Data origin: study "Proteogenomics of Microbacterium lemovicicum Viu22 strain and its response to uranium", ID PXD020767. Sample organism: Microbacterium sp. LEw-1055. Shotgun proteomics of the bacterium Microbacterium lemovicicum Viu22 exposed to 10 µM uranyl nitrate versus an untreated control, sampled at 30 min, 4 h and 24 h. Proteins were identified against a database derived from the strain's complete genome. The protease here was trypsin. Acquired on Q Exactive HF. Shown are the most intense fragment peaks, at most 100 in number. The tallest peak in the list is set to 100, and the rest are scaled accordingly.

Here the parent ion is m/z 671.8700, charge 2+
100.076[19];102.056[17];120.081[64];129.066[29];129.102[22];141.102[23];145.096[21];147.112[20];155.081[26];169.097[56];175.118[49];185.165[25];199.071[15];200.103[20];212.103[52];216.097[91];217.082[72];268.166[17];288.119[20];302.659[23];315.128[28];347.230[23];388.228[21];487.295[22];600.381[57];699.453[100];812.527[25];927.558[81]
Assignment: TDAQDIVIVAAAR
Chance of being right: 0.99
Modifications: none | Explained intensity: 49% | Bond coverage: 9 of 12
Peak annotations:
699.453  y7
927.558  y9
217.082  b2
600.381  y6
175.118  y1
315.128  int DAQ
812.527  y8
487.295  y5
388.228  y4
200.103  int AQ
288.119  b3
199.071  b2-H2O